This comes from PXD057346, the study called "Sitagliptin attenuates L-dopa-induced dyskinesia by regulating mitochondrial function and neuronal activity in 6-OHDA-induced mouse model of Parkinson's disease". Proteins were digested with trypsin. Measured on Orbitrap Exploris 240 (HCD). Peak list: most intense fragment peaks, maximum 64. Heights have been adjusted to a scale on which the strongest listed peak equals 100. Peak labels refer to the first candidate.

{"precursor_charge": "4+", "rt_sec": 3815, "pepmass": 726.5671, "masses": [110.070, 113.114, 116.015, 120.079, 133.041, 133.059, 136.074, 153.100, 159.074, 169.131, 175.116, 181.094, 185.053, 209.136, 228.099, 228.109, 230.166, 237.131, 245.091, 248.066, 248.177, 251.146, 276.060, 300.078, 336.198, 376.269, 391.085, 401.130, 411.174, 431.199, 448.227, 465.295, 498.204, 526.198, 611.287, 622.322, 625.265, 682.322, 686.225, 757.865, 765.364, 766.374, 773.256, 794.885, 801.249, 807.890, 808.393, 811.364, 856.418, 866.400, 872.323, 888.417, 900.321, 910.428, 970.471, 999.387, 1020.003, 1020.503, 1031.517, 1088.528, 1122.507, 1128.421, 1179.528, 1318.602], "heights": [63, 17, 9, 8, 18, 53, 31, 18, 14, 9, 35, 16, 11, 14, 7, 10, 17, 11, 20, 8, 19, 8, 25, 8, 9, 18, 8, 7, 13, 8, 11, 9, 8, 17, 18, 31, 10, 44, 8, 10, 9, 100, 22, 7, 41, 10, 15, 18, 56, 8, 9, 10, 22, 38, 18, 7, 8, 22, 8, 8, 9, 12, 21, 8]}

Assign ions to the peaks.
immonium H = 110.07, immonium C(cam) = 133.04, immonium Y = 136.07, y_1 = 175.12, internal HV-CO = 209.14, internal HV = 237.13, internal PM[+15.9949] = 245.09, a_2 = 248.07, internal LH = 251.15, b_2 = 276.06, internal HVV = 336.20, b_3 = 391.09, b_6^2+ = 401.13, internal C[+57.0215]LH = 411.17, y_3-NH3 = 431.20, y_3 = 448.23, internal DC[+57.0215]LH = 526.20, y_4 = 611.29, internal PVRGPD = 622.32, y_5 = 682.32, y_13-NH3^2+ = 757.87, y_13^2+ = 766.37, a_6 = 773.26, b_6 = 801.25, y_6 = 811.36, y_15-CH4SO^2+ = 856.42, a_7 = 872.32, y_15^2+ = 888.42, b_7 = 900.32, y_7 = 910.43, b_8 = 999.39, y_9 = 1122.51, b_9 = 1128.42, y_10 = 1179.53, y_11-NH3 = 1318.60

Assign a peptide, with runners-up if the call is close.
DC[+57.0215]DC[+57.0215]LHVVEPM[+15.9949]PVRGPDVEAYC[+57.0215]LR - almost certain

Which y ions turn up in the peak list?
y1, y3, y4, y5, y6, y7, y9, y10, y13 and y15.

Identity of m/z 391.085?
The peak at m/z 391.085 is b_3: the first 3 residues (DCD), charge 1+.